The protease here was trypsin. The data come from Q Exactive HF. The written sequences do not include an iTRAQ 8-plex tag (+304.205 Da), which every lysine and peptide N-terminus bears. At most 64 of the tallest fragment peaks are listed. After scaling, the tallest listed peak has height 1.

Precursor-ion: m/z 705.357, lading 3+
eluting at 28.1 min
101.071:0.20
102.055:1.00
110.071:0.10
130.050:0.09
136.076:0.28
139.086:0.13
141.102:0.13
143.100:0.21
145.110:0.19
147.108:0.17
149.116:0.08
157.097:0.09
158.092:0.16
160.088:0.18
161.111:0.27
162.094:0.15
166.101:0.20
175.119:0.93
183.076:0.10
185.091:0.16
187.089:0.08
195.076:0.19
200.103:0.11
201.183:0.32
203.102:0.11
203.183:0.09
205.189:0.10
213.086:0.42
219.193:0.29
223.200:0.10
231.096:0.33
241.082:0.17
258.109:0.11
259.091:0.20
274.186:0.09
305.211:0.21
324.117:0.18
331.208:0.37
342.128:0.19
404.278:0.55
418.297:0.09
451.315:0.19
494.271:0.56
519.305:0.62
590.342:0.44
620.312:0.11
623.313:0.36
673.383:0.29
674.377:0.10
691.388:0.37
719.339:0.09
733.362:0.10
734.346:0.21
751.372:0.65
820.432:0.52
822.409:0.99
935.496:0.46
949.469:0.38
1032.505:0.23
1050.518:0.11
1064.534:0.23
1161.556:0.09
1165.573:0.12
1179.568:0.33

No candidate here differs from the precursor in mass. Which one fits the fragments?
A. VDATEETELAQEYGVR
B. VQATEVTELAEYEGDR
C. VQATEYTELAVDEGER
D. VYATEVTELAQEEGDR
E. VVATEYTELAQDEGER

(A)
The number of matched b and y ions is 18 for A, 2 for B, 2 for C, 2 for D and 2 for E.

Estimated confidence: secure
Peak assignments:
ion	m/z
imm(E)	102.06
y7	822.41
y1	175.12
y6	751.37
b2	519.31
y4	494.27
b1	404.28
b5	820.43
y8	935.50
b3	590.34
int(TE-18)	213.09
b6	949.47
b4	691.39
y3	331.21
y5	623.31
b8	1179.57
int(TE)	231.10
b4-18	673.38
imm(Y)	136.08
b7-18	1032.51
y9	1064.53
y6-17	734.35
whole tag	305.21
int(EE)	259.09
imm(Q)	101.07
int(EE-18)	241.08
y1-17	158.09
y10	1165.57
b7	1050.52
int(QE)	258.11
int(AQ)	200.10
int(TE-28)	203.10
y6-18	733.36
y2	274.19
int(GV)	157.10
b8-18	1161.56